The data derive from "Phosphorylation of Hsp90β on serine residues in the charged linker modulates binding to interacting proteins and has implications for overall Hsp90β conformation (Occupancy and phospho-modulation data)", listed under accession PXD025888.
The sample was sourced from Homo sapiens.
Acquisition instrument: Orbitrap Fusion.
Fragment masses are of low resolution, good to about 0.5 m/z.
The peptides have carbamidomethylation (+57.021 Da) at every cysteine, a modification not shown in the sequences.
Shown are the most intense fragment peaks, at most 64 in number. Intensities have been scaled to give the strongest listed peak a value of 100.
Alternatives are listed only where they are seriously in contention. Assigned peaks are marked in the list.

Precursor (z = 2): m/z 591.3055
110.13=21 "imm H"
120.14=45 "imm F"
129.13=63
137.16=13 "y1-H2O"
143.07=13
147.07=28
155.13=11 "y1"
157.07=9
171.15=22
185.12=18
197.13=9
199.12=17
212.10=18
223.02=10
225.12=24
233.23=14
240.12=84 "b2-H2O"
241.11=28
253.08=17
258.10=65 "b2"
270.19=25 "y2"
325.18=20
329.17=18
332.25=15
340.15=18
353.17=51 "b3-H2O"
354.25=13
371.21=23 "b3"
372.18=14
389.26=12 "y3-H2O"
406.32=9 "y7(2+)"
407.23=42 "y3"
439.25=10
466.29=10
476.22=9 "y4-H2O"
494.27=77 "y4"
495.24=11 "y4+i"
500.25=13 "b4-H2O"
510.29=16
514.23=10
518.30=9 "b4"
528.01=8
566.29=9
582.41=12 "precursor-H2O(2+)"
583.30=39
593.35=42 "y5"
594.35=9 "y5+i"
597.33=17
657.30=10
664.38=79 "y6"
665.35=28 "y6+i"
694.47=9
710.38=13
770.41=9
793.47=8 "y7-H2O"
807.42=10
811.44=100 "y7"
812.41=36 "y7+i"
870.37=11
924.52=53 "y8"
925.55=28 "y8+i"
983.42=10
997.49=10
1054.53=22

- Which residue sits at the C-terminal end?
  That is lysine (K).

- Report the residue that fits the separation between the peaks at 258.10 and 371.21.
  A residue mass of 113.08, that of leucine or isoleucine (L/I), matches the observed gap of 113.11.

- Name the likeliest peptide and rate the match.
  EQLFAVSHDK[Label:13C(6)15N(2)] (prob. 0.99)